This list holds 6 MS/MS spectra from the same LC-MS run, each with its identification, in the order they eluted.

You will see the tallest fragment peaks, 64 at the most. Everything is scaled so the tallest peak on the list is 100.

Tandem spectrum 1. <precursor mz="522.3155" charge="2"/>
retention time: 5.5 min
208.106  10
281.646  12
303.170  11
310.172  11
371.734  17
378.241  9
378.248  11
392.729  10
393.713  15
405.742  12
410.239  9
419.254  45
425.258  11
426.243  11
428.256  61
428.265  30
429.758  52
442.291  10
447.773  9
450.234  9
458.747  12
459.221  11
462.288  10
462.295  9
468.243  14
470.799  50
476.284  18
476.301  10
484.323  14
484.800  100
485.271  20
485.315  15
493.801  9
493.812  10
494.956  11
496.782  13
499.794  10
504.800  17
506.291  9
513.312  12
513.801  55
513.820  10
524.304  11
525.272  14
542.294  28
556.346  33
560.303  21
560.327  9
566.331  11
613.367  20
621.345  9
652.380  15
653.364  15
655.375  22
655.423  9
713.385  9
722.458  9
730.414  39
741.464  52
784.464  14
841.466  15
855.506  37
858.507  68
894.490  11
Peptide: GKKGLEKNLG
Match confidence: near certain
Alternatives: none found
Error: +2.8 ppm; Cleavages seen: 8 of 9; Order not shown by the fragments: G4-L5
Peak labels:
y3	303.170
b8-18^2	419.254
b8^2	428.256
y8^2	429.758
b9-17^2	476.284
b5	484.323
b9^2	484.800
internal LEKN	485.271
y9^2	493.801
p-18^2	513.312
p-17^2	513.801
y5-18	542.294
y5	560.303
b6	613.367
y6-18	655.375
y7-17	713.385
y7	730.414
b7	741.464
y8-17	841.466
b8	855.506
y8	858.507

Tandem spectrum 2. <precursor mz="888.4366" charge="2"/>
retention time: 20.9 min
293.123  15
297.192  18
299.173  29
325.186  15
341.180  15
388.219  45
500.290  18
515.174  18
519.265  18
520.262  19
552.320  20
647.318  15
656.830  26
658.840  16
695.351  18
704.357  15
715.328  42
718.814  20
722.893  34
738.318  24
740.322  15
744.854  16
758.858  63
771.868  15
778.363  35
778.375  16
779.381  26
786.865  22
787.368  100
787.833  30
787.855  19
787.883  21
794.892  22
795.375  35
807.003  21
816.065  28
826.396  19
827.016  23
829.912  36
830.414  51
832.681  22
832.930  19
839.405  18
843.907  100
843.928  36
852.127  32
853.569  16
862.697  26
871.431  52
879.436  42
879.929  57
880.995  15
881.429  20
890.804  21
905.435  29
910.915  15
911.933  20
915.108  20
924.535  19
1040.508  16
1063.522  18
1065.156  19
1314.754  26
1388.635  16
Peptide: VSQDEGVRPSTTMQGLA
Match confidence: near certain
Alternatives: none found
Error: +3.8 ppm; Cleavages seen: 8 of 16; Order not shown by the fragments: V1-S2, Q3-V7, P9-T12
Peak labels:
internal QGL	299.173
y4	388.219
y5	519.265
b7	715.328
b14^2	758.858
b15-18^2	778.363
y15-17^2	786.865
b15^2	787.368
y15^2	795.375
b16^2	843.907
b8	871.431
p-18^2	879.436
p-17^2	879.929
y9	905.435
b13	1388.635

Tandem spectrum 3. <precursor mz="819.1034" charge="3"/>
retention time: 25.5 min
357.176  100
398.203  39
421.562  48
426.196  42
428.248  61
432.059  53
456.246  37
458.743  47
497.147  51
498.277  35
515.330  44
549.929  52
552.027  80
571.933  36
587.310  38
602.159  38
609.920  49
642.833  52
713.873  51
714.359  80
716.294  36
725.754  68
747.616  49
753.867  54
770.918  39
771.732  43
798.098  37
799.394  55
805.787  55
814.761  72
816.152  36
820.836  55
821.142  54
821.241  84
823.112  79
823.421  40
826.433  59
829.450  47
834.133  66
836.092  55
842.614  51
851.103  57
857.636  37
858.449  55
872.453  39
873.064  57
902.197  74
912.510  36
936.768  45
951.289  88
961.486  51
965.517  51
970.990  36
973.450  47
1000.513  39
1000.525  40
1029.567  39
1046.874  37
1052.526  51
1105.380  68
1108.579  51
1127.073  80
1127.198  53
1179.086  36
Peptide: LENVAAAETEKQAALAQGRAETLA
Match confidence: very likely
Alternatives: none found
Error: +6.9 ppm; Cleavages seen: 7 of 23; Order not shown by the fragments: L1-N3, A5-E8, T9-Q12, A16-T22, L23-A24
Peak labels:
b3	357.176
a4	428.248
b4	456.246
y9^2	458.743
b12^2	642.833
b14^2	713.873
y16^2	829.450
y20^2	1000.525
y10	1029.567
b22^2	1127.073

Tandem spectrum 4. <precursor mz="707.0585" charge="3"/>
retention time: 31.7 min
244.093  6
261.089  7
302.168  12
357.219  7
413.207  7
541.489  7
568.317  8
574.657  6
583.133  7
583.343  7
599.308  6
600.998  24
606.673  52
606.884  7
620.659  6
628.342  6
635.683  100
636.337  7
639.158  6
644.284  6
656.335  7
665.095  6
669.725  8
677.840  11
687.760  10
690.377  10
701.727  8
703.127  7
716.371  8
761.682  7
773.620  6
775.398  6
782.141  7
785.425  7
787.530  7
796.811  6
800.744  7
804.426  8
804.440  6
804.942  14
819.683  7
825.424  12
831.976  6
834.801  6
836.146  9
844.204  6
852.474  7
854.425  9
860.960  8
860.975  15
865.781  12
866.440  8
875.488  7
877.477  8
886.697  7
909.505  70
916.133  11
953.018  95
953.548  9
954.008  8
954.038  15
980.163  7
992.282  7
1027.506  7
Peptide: TISPLDLAKLNQVARQQSH
Match confidence: very likely
Alternatives: none found
Error: -0.4 ppm; Cleavages seen: 6 of 18; Order not shown by the fragments: T1-I2, D6-L7, A8-Q12, V13-H19
Peak labels:
b3	302.168
y16^3	606.673
y17^3	635.683
y12^2	690.377
y14^2	804.440
y7	825.424
y15-17^2	852.474
y15^2	860.975
y16^2	909.505
y17^2	953.018

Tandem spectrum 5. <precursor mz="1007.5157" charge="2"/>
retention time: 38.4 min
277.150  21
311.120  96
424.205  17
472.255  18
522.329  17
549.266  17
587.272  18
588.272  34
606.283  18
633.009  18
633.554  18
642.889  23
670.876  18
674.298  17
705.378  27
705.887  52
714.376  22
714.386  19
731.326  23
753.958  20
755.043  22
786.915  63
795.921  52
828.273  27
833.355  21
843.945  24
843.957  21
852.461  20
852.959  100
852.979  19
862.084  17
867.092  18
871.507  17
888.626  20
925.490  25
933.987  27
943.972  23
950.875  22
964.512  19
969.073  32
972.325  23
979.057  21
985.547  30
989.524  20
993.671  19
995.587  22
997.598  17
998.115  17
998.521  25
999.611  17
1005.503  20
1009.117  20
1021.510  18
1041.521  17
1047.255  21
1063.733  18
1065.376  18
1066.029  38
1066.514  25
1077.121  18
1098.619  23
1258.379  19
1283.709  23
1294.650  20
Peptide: ATLFGPKGVNIGGAGSYIYE
Match confidence: near certain
Alternatives: none found
Error: -1.9 ppm; Cleavages seen: 10 of 19; Order not shown by the fragments: A1-P6, K7-V9, G12-A14
Peak labels:
y2	311.120
y3	424.205
b5-18	472.255
y4	587.272
b15^2	670.876
y5	674.298
b16-18^2	705.378
y14^2	714.376
b16^2	714.386
y6	731.326
b17-18^2	786.915
b17^2	795.921
b18-17^2	843.945
b18^2	852.461
b9	871.507
b19-17^2	925.490
b19^2	933.987
b10	985.547
p-18^2	998.521
b11	1098.619
b14	1283.709

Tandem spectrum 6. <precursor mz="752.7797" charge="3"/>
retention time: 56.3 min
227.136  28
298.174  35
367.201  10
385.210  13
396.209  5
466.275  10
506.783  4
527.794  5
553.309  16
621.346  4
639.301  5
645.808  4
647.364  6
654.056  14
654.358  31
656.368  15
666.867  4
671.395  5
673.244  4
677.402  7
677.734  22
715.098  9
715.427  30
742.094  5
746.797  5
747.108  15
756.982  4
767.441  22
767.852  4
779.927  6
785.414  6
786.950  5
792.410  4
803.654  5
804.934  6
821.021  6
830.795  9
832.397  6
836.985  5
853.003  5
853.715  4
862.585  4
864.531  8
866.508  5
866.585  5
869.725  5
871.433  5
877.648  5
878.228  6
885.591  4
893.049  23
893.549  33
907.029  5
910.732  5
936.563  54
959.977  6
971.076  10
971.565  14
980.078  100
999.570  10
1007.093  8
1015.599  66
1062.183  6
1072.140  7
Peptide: [Acetyl]-ALASSGSGAGLLRFLRLVGQLK
Match confidence: very likely
Alternatives: none found
Error: +2.6 ppm; Cleavages seen: 8 of 21; Order not shown by the fragments: G8-A9, G10-K22
Peak labels:
b2	227.136
b3	298.174
b4-18	367.201
b4	385.210
y20^3	677.402
y21^3	715.098
p-17^3	747.108
y13^2	756.982
y15^2	821.021
y16^2	864.531
y17^2	893.049
y17^2 isotope	893.549
y18^2	936.563
y19-18^2	971.076
y19-17^2	971.565
y19^2	980.078
y20-17^2	1007.093
y20^2	1015.599
y21^2	1072.140

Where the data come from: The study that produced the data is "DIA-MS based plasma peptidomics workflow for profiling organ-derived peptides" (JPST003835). The biological material was derived from Mus musculus. Recorded for this sample: material: kidney; extract: endogenous peptide extract. Was there a digestion step? No, the peptides were measured without protease treatment. Recorded on timsTOF HT.